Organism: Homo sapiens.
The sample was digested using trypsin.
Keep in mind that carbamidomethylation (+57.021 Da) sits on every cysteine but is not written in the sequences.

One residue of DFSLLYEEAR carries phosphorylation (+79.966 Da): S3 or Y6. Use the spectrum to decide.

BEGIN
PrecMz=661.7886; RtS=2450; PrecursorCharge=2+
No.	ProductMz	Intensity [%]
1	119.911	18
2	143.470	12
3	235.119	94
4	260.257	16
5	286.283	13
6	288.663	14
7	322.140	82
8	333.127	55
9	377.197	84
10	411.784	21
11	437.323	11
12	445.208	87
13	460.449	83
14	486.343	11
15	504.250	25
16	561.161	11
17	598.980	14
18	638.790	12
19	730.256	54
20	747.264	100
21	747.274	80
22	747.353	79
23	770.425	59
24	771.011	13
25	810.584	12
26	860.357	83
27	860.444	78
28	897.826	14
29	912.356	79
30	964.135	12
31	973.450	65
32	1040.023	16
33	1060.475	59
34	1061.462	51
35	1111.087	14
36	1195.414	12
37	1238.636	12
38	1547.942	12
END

When tested against y5 at 747.274, y6 at 860.357 and y7 at 973.450, the placement at Y6 holds and the placement at S3 does not. Assigned site Y6: DFSLLY(+79.97)EEAR.

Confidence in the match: high, 99%
Explained peaks: a3 at 322.140, b4-H2O at 445.208, y4 at 504.250, y5-NH3 at 730.256, y5 at 747.274, y6 at 860.357, y7 at 973.450, y8 at 1060.475